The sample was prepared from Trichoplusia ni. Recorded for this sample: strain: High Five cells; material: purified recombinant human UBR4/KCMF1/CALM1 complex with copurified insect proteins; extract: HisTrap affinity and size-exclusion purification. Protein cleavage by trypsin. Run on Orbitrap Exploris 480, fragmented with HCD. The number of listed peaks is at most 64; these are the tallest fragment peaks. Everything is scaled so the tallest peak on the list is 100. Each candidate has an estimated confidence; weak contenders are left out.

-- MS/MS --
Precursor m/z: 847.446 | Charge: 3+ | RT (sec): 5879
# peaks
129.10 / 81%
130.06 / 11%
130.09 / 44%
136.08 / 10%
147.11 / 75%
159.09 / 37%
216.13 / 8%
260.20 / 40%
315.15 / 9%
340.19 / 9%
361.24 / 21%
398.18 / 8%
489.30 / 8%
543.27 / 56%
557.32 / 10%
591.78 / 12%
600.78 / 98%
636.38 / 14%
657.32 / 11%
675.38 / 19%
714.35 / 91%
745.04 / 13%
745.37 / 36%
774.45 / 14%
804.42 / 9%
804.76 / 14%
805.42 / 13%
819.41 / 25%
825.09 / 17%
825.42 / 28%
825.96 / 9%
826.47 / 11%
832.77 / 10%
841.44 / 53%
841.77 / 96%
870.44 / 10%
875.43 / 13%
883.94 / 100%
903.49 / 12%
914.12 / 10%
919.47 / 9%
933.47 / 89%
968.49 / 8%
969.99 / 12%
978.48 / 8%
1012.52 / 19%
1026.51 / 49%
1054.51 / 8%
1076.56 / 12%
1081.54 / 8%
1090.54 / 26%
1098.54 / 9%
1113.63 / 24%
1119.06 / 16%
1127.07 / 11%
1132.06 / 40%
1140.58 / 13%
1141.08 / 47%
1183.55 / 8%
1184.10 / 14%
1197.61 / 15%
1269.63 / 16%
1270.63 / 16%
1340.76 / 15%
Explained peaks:
129.10,y1-H2O
130.09,y1-NH3
147.11,y1
159.09,imm W
260.20,y2
315.15,internal WQ
340.19,internal PLE
361.24,y3
489.30,y4
543.27,b9++
557.32,y9++
591.78,b10-H2O++
600.78,b10++
657.32,b11++
675.38,y5
714.35,b12++
774.45,y6
804.42,y20+++
804.76,y20+++ iso1
819.41,b14++
841.44,parent-H2O+++
841.77,parent-NH3+++
875.43,b15-NH3++
883.94,b15++
903.49,y7
933.47,b16++
1026.51,b17++
1081.54,b18-H2O++
1090.54,b18++
1113.63,y9
1132.06,b19-H2O++
1140.58,y19-H2O++
1197.61,b20++
1340.76,y11
Best candidate: ELRRGTQEDDLNPLEVWQTIK
Match confidence: 0.99
Calculated mass: 2539.3031 Da | Share of listed intensity explained: 75% | From protein: E3 ubiquitin-protein ligase (LOC113500132, A0A7E5W7Z3) | Residues: 1514-1534 | Protein's organism: Trichoplusia ni | Neutral mass: 2539.316 Da